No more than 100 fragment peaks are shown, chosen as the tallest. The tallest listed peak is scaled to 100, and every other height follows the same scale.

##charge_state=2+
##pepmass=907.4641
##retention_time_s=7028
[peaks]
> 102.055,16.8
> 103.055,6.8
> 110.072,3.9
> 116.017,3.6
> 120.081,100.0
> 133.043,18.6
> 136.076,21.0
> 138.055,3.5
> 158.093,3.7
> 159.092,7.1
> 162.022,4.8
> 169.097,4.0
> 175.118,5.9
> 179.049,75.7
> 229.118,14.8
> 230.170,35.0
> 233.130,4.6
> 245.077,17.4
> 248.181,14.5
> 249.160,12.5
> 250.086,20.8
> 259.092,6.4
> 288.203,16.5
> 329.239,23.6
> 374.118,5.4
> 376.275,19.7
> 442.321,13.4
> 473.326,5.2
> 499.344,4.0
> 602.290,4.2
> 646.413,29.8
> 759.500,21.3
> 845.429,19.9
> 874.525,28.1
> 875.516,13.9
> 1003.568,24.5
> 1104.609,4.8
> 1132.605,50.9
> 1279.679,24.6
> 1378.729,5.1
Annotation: 179.05 = y1; 250.09 = y2; 329.24 = b1; 442.32 = b2; 499.34 = b3; 646.41 = b4; 759.50 = b5; 874.53 = b6; 1003.57 = b7; 1132.61 = b8; 1279.68 = b9; 1104.61 = a8; 229.12 = internal LD; 245.08 = internal DE; 259.09 = internal EE; 374.12 = internal DEE; 102.06 = immonium E; 120.08 = immonium F; 133.04 = immonium C(cam); 230.17 = cleaved tag
Possible peptides:
1. [TMT6plex]-VIGFLDEEFVVSAC[Carbamidomethyl] (confidence 0.99)
Modified residues: a TMT 6/10/11-plex tag on the N-terminus and carbamidomethylation on C14
Molecular formula: C80[13C]4H129N16[15N]O25S
Intensity explained: 75%
Cleavages seen: 11 of 13
Observed mass: 1812.914 Da
Cleavage: one end was not made by the enzyme

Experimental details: The sample was sourced from Felis catus. Conditions of this sample: material: serum. Enzyme used for proteolysis: trypsin. The data come from Q Exactive.